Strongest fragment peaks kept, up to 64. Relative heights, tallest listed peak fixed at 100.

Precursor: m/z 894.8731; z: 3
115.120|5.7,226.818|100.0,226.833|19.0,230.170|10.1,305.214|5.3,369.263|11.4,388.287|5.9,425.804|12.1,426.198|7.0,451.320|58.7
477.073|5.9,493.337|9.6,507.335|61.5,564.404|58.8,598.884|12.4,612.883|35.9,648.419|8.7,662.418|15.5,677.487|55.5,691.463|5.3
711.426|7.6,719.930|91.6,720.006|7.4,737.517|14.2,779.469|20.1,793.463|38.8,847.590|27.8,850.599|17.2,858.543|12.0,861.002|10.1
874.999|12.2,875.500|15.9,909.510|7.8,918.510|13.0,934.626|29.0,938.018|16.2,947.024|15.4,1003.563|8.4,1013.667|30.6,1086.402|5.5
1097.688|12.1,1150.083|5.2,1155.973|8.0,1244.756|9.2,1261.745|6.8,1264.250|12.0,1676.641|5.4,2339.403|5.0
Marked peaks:
y1+	451.320
y2+	564.404
y3+	677.487
y5+	847.590
y6+	934.626
y7+	1097.688
y8+	1244.756
b1+	737.517
b1++	369.263
b2+	850.599
b2++	425.804
b3+	1013.667
b3++	507.335
b5++	612.883
b6++	662.418
b7++	719.930
b8++	793.463
b9++	874.999
b10++	918.510
b11++	947.024
b12++	1003.563
b10-H2O++	909.510
b11-H2O++	938.018
internal-PNVD	426.198
whole tag	305.214
b9++ 13C	875.500
Best match: (+304.21)-K(+304.21)LYPNVDFYSGIILK(+304.21) (firm)
PTMs: a TMTpro tag on the N-terminus, a TMTpro tag on K1 and a TMTpro tag on K15
Chemical formula: C110[13C]21H207N21[15N]6O31
Theoretical neutral mass: 2681.5978 Da
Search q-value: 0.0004
Observed mass: 2681.597 Da

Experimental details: The enzyme used for digestion was trypsin. The data come from Orbitrap Fusion Lumos.